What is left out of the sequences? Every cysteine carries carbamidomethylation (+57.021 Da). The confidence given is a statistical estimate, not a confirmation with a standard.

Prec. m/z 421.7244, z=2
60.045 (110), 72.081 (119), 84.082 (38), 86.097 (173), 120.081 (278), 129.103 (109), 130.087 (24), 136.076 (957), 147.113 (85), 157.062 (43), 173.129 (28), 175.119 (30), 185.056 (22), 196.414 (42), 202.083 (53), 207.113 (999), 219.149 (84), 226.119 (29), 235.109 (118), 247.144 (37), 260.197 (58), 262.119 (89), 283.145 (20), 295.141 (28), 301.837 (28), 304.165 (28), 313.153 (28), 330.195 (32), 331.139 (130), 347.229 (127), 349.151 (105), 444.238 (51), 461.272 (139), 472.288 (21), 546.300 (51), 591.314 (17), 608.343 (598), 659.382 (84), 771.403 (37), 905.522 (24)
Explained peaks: 147.113 (y1 +K), 260.197 (y2 +L), 347.229 (y3 +S), 461.272 (y4 +N), 608.343 (y5 +F), 771.403 (y6 +Y), 235.109 (b2 +AY), 129.103 (y1-H2O), 130.087 (y1-NH3), 591.314 (y5-NH3), 207.113 (a2), 202.083 (internal NS), 262.119 (internal FN), 331.139 (internal FNS-H2O), 349.151 (internal FNS), 60.045 (Imm-S), 84.082 (Imm-K-NH3), 86.097 (Imm-L/I), 120.081 (Imm-F), 136.076 (Imm-Y)
Candidates:
* AYFNSLK [0.99]
Modifications: none; Calculated mass: 841.4334 Da; Explained intensity: 84%; From protein: Fructose-1,6-bisphosphatase (SMACR_03433, A0A8S8ZIH3); Protein positions: 239-245; Measured neutral mass: 841.434 Da

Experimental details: Sample species: Sordaria macrospora. Sample details: strain: R19027 (wild type); genotype: wild type; genome: PRJNA391581; material: mycelium; time: 7 days; medium: BMM liquid medium; method: trypsin digestion, pH 8. Digestion: trypsin.